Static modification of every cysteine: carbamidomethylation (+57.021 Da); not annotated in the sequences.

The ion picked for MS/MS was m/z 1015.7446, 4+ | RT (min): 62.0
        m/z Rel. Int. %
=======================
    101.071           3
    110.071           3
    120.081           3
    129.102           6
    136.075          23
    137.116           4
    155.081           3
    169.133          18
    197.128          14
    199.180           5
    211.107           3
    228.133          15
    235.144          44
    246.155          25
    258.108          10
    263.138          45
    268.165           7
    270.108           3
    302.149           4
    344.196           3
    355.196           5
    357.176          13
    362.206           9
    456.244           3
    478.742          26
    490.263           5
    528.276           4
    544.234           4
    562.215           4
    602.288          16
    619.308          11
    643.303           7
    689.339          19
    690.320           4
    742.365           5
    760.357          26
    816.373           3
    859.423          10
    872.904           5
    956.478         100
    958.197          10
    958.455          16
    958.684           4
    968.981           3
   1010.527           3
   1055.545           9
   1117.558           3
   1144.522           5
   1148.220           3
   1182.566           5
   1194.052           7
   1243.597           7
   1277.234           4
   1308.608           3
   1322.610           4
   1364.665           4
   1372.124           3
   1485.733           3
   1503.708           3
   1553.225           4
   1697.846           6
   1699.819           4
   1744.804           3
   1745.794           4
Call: YVVQEPGDYEVSVKFNEEHIPDSPFVVPVASPSGDAR
Reliability: 90%
Modified residues: none
Elemental formula: C183H271N45O60
Theoretical neutral mass: 4058.9538 Da
Precursor mass error: -1.1 ppm
Intensity explained: 74%
Bonds covered: 11 of 36
Protein's organism: Homo sapiens
Neutral mass: 4058.949 Da
Order not fixed by the main ion series: Y1-V2, P6-I20, P21-V26, A30-S31, P32-D35, A36-R37
Labelled peaks: [(246.155, "y2"), (602.288, "y6"), (760.357, "y8"), (859.423, "y9"), (956.478, "y10"), (478.742, "y10++"), (1055.545, "y11"), (528.276, "y11++"), (1697.846, "y17"), (263.138, "b2"), (362.206, "b3"), (490.263, "b4"), (619.308, "b5"), (344.196, "b3-H2O"), (1322.610, "b23-H2O++"), (235.144, "a2"), (155.081, "internal-PG"), (169.133, "internal-VP-CO"), (197.128, "internal-VP"), (228.133, "internal-VQ"), (258.108, "internal-QE"), (268.165, "internal-PVA"), (270.108, "internal-PGD"), (355.196, "internal-PVAS"), (357.176, "internal-VQE"), (456.244, "internal-VVQE"), (562.215, "internal-PGDYE"), (643.303, "internal-PDSPFV"), (101.071, "Q immonium"), (110.071, "H immonium"), (120.081, "F immonium"), (136.075, "Y immonium")]

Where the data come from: Origin (species): Homo sapiens. Sample conditions: material: cell lysate; method: SILAC, Q Exactive; silac pair: MCF-10A vs MCF-7. Fragment ions were generated by HCD.